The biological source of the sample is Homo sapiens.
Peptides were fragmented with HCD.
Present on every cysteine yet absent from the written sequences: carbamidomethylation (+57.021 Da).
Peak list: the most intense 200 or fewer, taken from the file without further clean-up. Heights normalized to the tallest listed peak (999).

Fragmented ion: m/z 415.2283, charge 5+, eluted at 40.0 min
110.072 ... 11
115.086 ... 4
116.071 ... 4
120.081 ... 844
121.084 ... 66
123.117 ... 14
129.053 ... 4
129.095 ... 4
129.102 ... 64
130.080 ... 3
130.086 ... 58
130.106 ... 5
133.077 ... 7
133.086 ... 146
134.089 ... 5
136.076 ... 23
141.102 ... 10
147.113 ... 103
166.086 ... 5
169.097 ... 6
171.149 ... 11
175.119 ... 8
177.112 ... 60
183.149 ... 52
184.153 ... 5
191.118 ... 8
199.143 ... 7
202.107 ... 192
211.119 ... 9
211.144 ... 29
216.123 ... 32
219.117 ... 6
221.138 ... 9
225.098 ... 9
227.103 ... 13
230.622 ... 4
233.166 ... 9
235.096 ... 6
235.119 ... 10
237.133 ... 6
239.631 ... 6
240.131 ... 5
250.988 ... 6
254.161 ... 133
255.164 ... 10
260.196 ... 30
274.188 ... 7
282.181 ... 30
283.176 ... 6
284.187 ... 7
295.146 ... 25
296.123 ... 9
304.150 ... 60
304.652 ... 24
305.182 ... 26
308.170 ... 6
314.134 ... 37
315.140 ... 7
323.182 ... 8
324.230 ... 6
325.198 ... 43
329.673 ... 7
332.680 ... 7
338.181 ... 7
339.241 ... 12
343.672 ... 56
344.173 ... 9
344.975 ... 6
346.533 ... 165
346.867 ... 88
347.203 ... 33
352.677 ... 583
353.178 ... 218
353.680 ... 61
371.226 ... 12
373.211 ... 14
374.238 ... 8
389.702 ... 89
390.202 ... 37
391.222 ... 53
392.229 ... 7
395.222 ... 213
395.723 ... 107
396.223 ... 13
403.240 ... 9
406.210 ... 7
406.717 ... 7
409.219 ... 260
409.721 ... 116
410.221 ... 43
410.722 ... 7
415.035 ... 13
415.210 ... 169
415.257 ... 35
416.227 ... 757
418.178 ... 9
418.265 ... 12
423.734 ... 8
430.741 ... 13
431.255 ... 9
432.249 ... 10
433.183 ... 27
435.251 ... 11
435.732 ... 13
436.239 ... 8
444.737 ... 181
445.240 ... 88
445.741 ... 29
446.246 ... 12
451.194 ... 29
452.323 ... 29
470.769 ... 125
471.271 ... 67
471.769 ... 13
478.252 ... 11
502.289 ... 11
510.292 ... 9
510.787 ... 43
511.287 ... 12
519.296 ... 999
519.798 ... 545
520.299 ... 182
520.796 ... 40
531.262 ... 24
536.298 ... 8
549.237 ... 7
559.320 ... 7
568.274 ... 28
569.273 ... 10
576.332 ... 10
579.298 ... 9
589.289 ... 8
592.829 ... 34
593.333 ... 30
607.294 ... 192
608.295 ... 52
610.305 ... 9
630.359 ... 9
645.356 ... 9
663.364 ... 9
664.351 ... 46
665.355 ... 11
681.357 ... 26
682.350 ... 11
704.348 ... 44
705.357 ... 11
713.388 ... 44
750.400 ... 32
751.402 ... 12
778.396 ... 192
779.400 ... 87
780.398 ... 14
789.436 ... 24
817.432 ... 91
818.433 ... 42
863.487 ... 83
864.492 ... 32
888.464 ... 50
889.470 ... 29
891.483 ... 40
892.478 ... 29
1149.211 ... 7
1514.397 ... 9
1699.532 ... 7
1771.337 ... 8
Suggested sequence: RPHSEPLAFPARPGGAGNIK (secure, 99%)
Formula: C92H146N30O25 | Monoisotopic mass: 2071.1075 Da | Error: -1.2 ppm | Intensity explained: 68% | From protein: Heat shock protein beta-7 (HSPB7, Q9UBY9) | Measured neutral mass: 2071.105 Da | Order not shown by the fragments: R1-P2, P13-G14, G15-G17
Matched peaks: 110.072 = imm. H, 120.081 = imm. F, 121.084 = imm. F M+1, 129.102 = y1-H2O, 130.086 = y1-NH3, 130.106 = y1-H2O M+1, 141.102 = PA-CO internal, 147.113 = y1, 169.097 = PA internal, 183.149 = PL-CO internal, 184.153 = PL-CO internal M+1, 211.144 = PL internal, 225.098 = HS internal, 227.103 = EP internal, 230.622 = b4-H2O²⁺, 235.119 = PH internal, 237.133 = b2-NH3, 239.631 = b4²⁺, 254.161 = b2, 255.164 = b2 M+1, 260.196 = y2, 282.181 = PLA internal, 295.146 = b5-H2O²⁺, 296.123 = SEP-H2O internal, 304.150 = b5²⁺, 304.652 = b5²⁺ M+1, 314.134 = SEP internal, 315.140 = SEP internal M+1, 325.198 = PAR internal, 343.672 = b6-H2O²⁺, 344.173 = b6-H2O²⁺ M+1, 346.533 = y11³⁺, 346.867 = y11³⁺ M+1, 347.203 = y11³⁺ M+2, 352.677 = b6²⁺, 353.178 = b6²⁺ M+1, 353.680 = b6²⁺ M+2, 373.211 = b3-H2O, 374.238 = y3, 391.222 = b3, 392.229 = b3 M+1, 409.219 = b7²⁺, 409.721 = b7²⁺ M+1, 410.221 = b7²⁺ M+2, 410.722 = b7²⁺ M+3, 435.251 = y9²⁺, 435.732 = b8-H2O²⁺, 444.737 = b8²⁺, 445.240 = b8²⁺ M+1, 445.741 = b8²⁺ M+2, 446.246 = b8²⁺ M+3, 451.194 = PHSE internal, 470.769 = y10²⁺, 471.271 = y10²⁺ M+1, 471.769 = y10²⁺ M+2, 478.252 = b4, 510.787 = y11-NH3²⁺, 511.287 = y11-NH3²⁺ M+1, 519.296 = y11²⁺, 519.798 = y11²⁺ M+1, 520.299 = y11²⁺ M+2, 520.796 = y11²⁺ M+3, 559.320 = y6, 579.298 = a5, 589.289 = b5-H2O, 592.829 = y12²⁺, 593.333 = y12²⁺ M+1, 607.294 = b5, 608.295 = b5 M+1, 704.348 = b6, 705.357 = b6 M+1, 713.388 = y8, 789.436 = a7, 817.432 = b7, 818.433 = b7 M+1, 888.464 = b8, 889.470 = b8 M+1